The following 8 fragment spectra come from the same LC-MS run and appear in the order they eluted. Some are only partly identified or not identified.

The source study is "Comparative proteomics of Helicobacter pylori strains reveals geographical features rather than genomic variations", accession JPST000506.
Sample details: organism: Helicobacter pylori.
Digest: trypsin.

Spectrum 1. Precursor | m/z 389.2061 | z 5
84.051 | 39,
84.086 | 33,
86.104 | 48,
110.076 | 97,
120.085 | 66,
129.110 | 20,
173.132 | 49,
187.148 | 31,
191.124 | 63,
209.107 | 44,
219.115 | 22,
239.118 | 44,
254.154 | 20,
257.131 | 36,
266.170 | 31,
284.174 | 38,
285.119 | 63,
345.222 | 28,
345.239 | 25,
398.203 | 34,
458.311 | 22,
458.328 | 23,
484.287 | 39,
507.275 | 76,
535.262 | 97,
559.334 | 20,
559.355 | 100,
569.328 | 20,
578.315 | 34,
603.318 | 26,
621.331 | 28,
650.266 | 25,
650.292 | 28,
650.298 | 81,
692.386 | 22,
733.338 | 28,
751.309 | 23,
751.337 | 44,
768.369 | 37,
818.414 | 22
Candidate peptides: not identified

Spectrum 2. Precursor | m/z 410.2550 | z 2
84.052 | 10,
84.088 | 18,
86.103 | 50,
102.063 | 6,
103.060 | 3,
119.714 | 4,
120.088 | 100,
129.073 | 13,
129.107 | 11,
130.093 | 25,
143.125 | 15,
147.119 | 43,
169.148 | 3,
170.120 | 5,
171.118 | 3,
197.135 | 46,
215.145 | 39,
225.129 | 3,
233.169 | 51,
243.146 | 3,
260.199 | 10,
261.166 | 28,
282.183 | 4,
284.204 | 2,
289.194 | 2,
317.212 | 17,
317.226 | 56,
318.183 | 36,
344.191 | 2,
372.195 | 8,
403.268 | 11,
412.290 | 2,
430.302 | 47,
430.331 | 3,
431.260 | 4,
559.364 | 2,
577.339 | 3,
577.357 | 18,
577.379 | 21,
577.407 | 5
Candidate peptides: {"EIFLGIK": "high"}
Identified fragments:
y4	430.302
y1	147.119
a2	215.145
FLG internal	318.183
y5	577.379
y3	317.212
y1-18	129.107
y2	260.199
b3-18	372.195
b2-18	225.129
LGI internal	284.204
y4-18	412.290
y5^2	289.194

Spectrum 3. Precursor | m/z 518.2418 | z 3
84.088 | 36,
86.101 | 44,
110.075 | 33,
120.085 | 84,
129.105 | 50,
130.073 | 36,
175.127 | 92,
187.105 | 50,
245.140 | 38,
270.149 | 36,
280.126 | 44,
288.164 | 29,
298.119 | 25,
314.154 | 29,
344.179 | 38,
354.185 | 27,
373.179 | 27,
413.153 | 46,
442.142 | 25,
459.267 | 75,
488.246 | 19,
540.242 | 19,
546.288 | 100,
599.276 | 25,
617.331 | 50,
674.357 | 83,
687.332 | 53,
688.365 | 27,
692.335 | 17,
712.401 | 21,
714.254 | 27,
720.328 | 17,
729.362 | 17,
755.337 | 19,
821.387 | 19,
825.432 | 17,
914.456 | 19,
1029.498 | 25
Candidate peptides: none found

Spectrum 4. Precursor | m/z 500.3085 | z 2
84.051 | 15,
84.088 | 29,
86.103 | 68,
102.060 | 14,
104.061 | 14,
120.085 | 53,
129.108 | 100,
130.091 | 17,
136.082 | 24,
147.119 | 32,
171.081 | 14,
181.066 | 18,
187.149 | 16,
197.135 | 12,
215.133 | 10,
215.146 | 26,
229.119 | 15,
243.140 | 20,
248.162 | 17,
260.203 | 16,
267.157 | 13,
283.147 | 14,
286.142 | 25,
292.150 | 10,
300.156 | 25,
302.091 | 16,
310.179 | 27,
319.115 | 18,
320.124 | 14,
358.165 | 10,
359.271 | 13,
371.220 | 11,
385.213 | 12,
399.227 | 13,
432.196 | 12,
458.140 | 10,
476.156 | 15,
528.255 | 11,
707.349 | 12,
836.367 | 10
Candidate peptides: {"IEIDAVVLK": "moderate", "LEGVILDLK": "very low"}
More than one peptide fits the precursor and some of the fragments.
Identified fragments, taking the likeliest candidate:
b2	243.140
y1-17	130.091
y2	260.203
y3	359.271
a2	215.133

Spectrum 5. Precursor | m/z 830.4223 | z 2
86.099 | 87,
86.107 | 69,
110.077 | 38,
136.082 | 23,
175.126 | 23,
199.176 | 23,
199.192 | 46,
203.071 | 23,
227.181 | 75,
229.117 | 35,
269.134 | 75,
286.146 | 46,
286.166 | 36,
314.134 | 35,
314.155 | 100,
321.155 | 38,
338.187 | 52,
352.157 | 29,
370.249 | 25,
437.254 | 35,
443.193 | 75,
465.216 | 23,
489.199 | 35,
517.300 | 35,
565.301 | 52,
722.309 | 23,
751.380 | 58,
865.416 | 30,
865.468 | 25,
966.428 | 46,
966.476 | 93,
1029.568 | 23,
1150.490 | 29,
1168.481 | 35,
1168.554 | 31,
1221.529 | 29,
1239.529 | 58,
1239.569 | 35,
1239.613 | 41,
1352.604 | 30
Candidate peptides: none found

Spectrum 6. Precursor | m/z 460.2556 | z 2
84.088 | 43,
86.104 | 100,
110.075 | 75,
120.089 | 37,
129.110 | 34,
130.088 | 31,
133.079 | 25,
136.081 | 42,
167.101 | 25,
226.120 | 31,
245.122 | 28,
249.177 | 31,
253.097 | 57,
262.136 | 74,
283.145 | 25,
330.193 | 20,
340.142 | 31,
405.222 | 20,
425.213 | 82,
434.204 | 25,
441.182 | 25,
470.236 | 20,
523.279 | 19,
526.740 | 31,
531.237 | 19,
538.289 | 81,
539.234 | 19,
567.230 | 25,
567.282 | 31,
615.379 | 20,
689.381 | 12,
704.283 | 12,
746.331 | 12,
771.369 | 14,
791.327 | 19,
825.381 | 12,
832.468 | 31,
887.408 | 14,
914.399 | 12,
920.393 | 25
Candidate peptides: none found

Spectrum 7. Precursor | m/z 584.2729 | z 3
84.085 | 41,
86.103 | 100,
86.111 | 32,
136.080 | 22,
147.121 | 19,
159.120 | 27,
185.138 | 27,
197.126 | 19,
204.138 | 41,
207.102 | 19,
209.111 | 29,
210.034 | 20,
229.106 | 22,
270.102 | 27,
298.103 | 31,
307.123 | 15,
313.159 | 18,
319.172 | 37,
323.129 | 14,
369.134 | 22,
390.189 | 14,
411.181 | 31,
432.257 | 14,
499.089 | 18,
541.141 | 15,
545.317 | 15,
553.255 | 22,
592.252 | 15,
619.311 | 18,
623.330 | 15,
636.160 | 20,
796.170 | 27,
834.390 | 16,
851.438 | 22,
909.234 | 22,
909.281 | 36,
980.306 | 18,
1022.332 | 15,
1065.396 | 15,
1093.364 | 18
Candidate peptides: not identified

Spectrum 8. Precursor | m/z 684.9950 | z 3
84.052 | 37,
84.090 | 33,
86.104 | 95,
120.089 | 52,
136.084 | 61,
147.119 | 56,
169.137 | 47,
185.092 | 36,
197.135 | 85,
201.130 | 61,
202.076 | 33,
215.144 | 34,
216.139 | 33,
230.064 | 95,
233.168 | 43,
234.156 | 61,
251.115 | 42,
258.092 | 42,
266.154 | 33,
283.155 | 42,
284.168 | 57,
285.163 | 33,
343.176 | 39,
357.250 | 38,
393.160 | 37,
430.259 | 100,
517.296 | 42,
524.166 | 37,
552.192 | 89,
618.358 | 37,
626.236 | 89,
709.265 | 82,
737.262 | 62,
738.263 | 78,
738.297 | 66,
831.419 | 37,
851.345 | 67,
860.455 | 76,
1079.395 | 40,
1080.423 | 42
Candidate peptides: no peptide assigned